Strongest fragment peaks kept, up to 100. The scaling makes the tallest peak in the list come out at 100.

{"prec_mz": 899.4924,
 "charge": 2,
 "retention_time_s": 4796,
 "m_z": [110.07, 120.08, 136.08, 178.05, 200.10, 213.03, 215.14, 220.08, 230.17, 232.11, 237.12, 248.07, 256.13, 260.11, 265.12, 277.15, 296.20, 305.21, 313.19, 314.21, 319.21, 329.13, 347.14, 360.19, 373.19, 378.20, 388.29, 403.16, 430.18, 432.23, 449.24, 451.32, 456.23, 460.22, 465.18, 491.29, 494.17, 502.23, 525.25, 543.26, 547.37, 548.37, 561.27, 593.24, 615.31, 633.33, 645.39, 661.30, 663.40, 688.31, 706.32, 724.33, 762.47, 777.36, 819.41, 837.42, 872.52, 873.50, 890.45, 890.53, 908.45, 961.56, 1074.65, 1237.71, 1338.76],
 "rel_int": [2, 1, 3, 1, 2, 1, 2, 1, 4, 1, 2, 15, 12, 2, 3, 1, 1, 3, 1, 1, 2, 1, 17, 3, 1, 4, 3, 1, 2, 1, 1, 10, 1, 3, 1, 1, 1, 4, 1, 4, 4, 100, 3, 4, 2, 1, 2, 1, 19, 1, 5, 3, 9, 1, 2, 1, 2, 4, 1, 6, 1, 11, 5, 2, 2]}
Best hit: SC[+57.0215]VITYLAQVDPK[+304.2071]
Confidence: 99%
Elemental formula: C74[13C]7H133N17[15N]2O24S | Error: +2.0 ppm | Matched intensity: 84% | Bonds covered: 11 of 12 | From protein: START domain-containing protein 10 (Stard10, Q9JMD3) | Protein positions: 180-192 | Taxon: Mus musculus | Measured neutral mass: 1796.970 Da
Fragment ions: 451.32 -> y1 | 548.37 -> y2 | 663.40 -> y3 | 762.47 -> y4 | 890.53 -> y5 | 961.56 -> y6 | 1074.65 -> y7 | 1237.71 -> y8 | 1338.76 -> y9 | 248.07 -> b2 | 347.14 -> b3 | 460.22 -> b4 | 561.27 -> b5 | 724.33 -> b6 | 837.42 -> b7 | 908.45 -> b8 | 645.39 -> y3-H2O | 872.52 -> y5-H2O | 873.50 -> y5-NH3 | 329.13 -> b3-H2O | 543.26 -> b5-H2O | 706.32 -> b6-H2O | 819.41 -> b7-H2O | 890.45 -> b8-H2O | 220.08 -> a2 | 432.23 -> a4 | 200.10 -> int(AQ) | 215.14 -> int(IT) | 232.11 -> int(C[+57.0215]V-CO) | 237.12 -> int(TY-CO) | 260.11 -> int(C[+57.0215]V) | 265.12 -> int(TY) | 277.15 -> int(YL) | 296.20 -> int(VIT-H2O) | 313.19 -> int(LAQ) | 314.21 -> int(VIT) | 360.19 -> int(ITY-H2O) | 373.19 -> int(C[+57.0215]VI) | 378.20 -> int(ITY) | 449.24 -> int(TYLA) | 491.29 -> int(ITYL) | 136.08 -> imm. Y | 305.21 -> tag ion

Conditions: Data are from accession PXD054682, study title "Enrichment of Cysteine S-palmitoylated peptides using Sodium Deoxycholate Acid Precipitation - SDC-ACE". Species in the dataset: Acyrthosiphon pisum and Mus musculus. Experimental condition: material: tissue membrane protein fraction (pooled TMT mix of six tissues); tmt channels: kidney, heart, brain, liver, brown adipose tissue, white adipose tissue (2 replicates each), tissue mixture; extract: SDC-ACE enriched de-palmitoylated peptides; method: TMTpro labelling, high pH RP fractionation, Orbitrap Exploris 480, HCD; fraction: high pH fraction 05. The digesting enzyme was trypsin. Note that fragmentation was by HCD.